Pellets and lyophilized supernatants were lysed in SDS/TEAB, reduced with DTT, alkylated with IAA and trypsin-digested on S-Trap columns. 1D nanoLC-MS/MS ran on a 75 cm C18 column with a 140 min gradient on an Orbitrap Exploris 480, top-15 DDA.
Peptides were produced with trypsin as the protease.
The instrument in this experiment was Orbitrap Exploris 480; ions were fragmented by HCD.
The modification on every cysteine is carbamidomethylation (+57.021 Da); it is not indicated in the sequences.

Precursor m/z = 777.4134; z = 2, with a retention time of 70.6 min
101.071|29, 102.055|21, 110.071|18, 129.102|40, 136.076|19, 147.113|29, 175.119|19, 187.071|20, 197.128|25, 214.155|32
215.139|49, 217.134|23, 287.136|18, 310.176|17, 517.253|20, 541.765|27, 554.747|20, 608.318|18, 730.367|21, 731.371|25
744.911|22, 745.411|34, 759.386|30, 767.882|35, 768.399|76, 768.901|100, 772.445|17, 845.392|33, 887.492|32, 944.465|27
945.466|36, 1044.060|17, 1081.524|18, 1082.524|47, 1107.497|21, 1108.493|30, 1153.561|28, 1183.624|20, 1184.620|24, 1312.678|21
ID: QIENFLEKEIYK - high
Formula: C72H112N16O22 | Intensity explained: 37% | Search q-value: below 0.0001 | Order not fixed by the main ion series: Q1-I2, N4-I10
Annotated peaks:
101.071|29 "a1", 102.055|21 "Imm-E", 110.071|18 "?", 129.102|40 "y1-H2O", 136.076|19 "Imm-Y", 147.113|29 "y1", 175.119|19 "?", 187.071|20 "?", 197.128|25 "?", 214.155|32 "a2"
215.139|49 "?", 217.134|23 "?", 287.136|18 "?", 310.176|17 "y2", 517.253|20 "?", 541.765|27 "?", 554.747|20 "?", 608.318|18 "?", 730.367|21 "?", 731.371|25 "?"
744.911|22 "?", 745.411|34 "?", 759.386|30 "?", 767.882|35 "?", 768.399|76 "prec-H2O 2+", 768.901|100 "prec-NH3 2+", 772.445|17 "?", 845.392|33 "?", 887.492|32 "?", 944.465|27 "?"
945.466|36 "?", 1044.060|17 "?", 1081.524|18 "?", 1082.524|47 "?", 1107.497|21 "?", 1108.493|30 "?", 1153.561|28 "?", 1183.624|20 "y9", 1184.620|24 "y9 isotope", 1312.678|21 "y10"